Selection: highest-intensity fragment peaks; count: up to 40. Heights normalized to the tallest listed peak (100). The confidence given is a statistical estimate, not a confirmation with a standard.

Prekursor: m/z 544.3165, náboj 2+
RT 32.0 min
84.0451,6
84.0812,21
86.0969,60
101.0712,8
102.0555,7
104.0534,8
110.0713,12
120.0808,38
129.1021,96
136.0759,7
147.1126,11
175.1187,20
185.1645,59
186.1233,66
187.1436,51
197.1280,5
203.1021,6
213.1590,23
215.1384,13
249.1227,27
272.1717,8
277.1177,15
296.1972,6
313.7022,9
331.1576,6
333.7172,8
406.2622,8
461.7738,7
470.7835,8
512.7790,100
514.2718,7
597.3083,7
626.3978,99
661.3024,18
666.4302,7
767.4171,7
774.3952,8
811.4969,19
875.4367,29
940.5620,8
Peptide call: FEGKPLLQR
Confidence: 99%
Mass error: -0.1 ppm | Share of listed intensity explained: 37% | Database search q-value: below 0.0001 | Protein: BolA-like protein 2 (BOLA2, Q9H3K6) | Precursor neutral mass: 1086.618 Da | Order taken from the database: G3-K4, P5-Q8
Assigned peaks:
84.0451,6 [immonium E-18]
84.0812,21 [immonium K-17]
86.0969,60 [immonium L/I]
101.0712,8 [immonium Q]
102.0555,7 [immonium E]
104.0534,8 [unassigned]
110.0713,12 [unassigned]
120.0808,38 [immonium F]
129.1021,96 [unassigned]
136.0759,7 [unassigned]
147.1126,11 [unassigned]
175.1187,20 [y1]
185.1645,59 [unassigned]
186.1233,66 [unassigned]
187.1436,51 [unassigned]
197.1280,5 [unassigned]
203.1021,6 [unassigned]
213.1590,23 [unassigned]
215.1384,13 [unassigned]
249.1227,27 [a2]
272.1717,8 [unassigned]
277.1177,15 [b2]
296.1972,6 [unassigned]
313.7022,9 [y5^2]
331.1576,6 [unassigned]
333.7172,8 [unassigned]
406.2622,8 [y7^2]
461.7738,7 [y8-18^2]
470.7835,8 [y8^2]
512.7790,100 [unassigned]
514.2718,7 [unassigned]
597.3083,7 [unassigned]
626.3978,99 [y5]
661.3024,18 [unassigned]
666.4302,7 [unassigned]
767.4171,7 [unassigned]
774.3952,8 [unassigned]
811.4969,19 [unassigned]
875.4367,29 [unassigned]
940.5620,8 [y8]

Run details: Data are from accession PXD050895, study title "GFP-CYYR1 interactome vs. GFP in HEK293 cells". The biological material was derived from Homo sapiens. The sample: strain: HEK293; material: cell lysate; extract: GFP-Trap affinity pull-down. Proteins were cut into peptides with trypsin. Peptides were fragmented with HCD and the spectra were recorded on Q Exactive HF-X.